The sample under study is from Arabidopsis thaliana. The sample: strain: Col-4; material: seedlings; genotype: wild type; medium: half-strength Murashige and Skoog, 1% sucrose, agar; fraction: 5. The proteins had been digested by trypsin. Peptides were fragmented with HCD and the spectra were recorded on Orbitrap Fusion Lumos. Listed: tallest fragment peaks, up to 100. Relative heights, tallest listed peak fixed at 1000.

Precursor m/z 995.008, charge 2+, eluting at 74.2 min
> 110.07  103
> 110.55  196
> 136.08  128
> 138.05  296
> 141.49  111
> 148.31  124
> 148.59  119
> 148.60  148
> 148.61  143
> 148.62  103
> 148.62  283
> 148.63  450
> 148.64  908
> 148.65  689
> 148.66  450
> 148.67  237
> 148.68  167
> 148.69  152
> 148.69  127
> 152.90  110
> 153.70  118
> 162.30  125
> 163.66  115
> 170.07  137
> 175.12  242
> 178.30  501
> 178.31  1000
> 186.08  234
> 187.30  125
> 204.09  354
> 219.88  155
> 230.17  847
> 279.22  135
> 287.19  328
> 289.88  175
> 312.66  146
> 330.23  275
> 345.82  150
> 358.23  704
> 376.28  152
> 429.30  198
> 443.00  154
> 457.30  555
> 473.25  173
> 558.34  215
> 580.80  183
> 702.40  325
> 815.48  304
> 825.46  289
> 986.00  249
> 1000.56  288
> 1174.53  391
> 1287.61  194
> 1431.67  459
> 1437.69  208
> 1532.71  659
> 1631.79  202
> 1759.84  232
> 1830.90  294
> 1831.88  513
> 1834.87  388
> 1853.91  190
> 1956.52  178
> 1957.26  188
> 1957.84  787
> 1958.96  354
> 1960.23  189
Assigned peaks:
  230.17 whole tag
  358.23 b2+
  1532.71 y13+
  457.30 b3+
  1431.67 y12+
  1174.53 y9+
  287.19 b1+
  702.40 b6+
  815.48 b7+
  1000.56 b9+
  330.23 a2+
  986.00 precursor-H2O++
  175.12 y1+
  558.34 b4+
  1437.69 b12+
  1631.79 y14+
  429.30 a3+
  1287.61 y10+
  136.08 Imm-Y
Assignment: [TMT6plex]-GAVTGSLGQC[Carbamidomethyl]YNYLTR - 0.99
Molecular formula: C83[13C]4H138N23[15N]O27S | Theoretical neutral mass: 1987.9989 Da | Intensity explained: 35% | Backbone bonds with an ion: 9 of 15 | From protein: Non-specific lipid-transfer protein 5 (LTP5, Q9XFS7) | Neutral mass: 1988.001 Da | Termini: one end was not made by the enzyme | Stretches of unproven order: G5-S6, G8-Q9, C10-N12, Y13-T15